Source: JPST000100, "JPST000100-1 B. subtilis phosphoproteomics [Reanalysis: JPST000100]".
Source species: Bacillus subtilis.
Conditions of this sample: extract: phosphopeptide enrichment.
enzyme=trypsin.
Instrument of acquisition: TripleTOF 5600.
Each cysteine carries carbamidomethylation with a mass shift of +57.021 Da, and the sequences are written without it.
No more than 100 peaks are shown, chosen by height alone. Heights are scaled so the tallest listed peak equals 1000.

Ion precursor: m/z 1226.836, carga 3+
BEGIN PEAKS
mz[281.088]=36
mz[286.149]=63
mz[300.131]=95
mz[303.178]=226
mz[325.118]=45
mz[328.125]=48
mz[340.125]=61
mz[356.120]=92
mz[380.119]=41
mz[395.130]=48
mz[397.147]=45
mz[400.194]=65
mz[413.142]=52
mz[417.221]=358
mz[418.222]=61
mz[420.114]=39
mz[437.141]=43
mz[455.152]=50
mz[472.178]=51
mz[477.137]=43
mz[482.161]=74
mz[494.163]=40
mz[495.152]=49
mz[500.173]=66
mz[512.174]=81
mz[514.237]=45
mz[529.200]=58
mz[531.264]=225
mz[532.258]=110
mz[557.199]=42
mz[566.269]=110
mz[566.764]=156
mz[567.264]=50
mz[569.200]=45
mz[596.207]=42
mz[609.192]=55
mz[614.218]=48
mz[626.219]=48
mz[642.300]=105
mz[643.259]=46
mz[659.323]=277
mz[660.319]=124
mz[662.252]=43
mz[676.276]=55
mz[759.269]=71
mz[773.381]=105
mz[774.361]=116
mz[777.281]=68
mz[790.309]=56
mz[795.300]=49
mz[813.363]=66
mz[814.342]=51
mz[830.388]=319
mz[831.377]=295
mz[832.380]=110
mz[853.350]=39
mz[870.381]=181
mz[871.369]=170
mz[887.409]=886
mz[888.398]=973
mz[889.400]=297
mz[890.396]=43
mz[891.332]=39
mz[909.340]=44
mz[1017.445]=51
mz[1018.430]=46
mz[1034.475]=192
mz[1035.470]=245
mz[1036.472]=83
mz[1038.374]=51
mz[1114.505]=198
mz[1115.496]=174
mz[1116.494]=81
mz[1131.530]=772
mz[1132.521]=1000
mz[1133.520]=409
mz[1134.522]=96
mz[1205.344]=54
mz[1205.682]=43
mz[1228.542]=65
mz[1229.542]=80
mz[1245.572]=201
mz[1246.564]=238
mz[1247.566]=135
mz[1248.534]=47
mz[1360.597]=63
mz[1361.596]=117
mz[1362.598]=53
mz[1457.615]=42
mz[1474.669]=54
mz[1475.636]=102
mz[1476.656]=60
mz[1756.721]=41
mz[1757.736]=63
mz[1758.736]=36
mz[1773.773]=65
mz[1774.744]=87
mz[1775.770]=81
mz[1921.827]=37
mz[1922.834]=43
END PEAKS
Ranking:
- N[Deamidated]GGGSGSGGYNEGNSGGGQYFGGGQNDNPFGGNQNNQR | 0.90
Formula: C147H208N52O61
Protein's organism: Bacillus subtilis
Precursor neutral mass: 3677.486 Da
Ion assignments:
y8	887.409
y10	1131.530
y3	417.221
y7	830.388
y5	659.323
y9 iso1	1035.470
y2	303.178
y4	531.264
y11	1245.572
y10-NH3	1114.505
y9	1034.475
y8-NH3	870.381
y10(2+)	566.269
y5-NH3	642.300
int GQN	300.131
b5-H2O	356.120
y9 iso2	1036.472
y11-NH3 iso1	1229.542
b10-H2O	777.281
b7-H2O	500.173
y7-NH3	813.363
y11-NH3	1228.542
y17	1773.773
y3-NH3	400.194
y12	1360.597
y2-NH3	286.149
y3 iso1	418.222
b6-H2O	413.142
y9-NH3	1017.445
b12	1038.374
int QNDN	472.178
b9-H2O	614.218
y4-NH3	514.237
b11	909.340
b8-H2O	557.199
y13-NH3	1457.615
b11-H2O	891.332